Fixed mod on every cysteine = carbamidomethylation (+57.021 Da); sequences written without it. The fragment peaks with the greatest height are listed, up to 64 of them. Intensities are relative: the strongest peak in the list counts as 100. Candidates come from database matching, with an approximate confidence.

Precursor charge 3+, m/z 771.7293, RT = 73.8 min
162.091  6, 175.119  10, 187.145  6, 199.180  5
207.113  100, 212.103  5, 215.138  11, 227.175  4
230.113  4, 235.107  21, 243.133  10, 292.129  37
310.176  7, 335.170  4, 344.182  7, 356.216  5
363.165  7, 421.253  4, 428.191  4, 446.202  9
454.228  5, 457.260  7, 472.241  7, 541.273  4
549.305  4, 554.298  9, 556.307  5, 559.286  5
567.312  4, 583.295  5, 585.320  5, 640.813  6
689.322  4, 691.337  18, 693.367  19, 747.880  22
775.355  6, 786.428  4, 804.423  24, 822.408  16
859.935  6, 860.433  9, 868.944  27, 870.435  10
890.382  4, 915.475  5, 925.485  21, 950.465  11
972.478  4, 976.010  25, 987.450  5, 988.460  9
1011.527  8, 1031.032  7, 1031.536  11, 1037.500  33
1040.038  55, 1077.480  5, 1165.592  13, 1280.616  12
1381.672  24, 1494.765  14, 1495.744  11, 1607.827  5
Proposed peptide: SFGATLEIITDKSQEGSQFVR
Match confidence: confident
Mods: none | Precursor error: +0.5 ppm | Explained intensity: 83% | Backbone bonds with an ion: 16 of 20 | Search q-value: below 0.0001 | Protein: Eukaryotic peptide chain release factor subunit 1 (100118208, A0A7M7H6Y0) | Position in protein: 384-404 | Protein's organism: Nasonia vitripennis | Observed mass: 2312.166 Da | Residues whose order the peaks leave open: S1-F2, G16-Q18, F19-V20
Labelled peaks:
y1+ 175.119
internal TL-CO 187.145
internal II-CO 199.180
a2+ 207.113
internal GAT-H2O 212.103
internal TL 215.138
internal II 227.175
internal GAT 230.113
b2+ 235.107
internal LE 243.133
b3+ 292.129
a4+ 335.170
internal TLE 344.182
internal LEI 356.216
b4+ 363.165
y3+ 421.253
b5-H2O+ 446.202
b6-H2O+ 559.286
y10++ 583.295
y11++ 640.813
y12++ 691.337
y6+ 693.367
y13++ 747.880
y14++ 804.423
y7+ 822.408
y15-H2O++ 859.935
y15-NH3++ 860.433
y15++ 868.944
y16++ 925.485
y8+ 950.465
y17++ 976.010
y18++ 1011.527
y19-H2O++ 1031.032
y19-H2O++ iso1 1031.536
y9+ 1037.500
y19++ 1040.038
y10+ 1165.592
y11+ 1280.616
y12+ 1381.672
y13+ 1494.765
y14+ 1607.827

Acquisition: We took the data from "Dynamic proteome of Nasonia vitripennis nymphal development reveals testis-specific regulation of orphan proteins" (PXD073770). The sample material stems from Nasonia vitripennis. The protein sample was treated with trypsin for digestion. Data were collected on Q Exactive HF.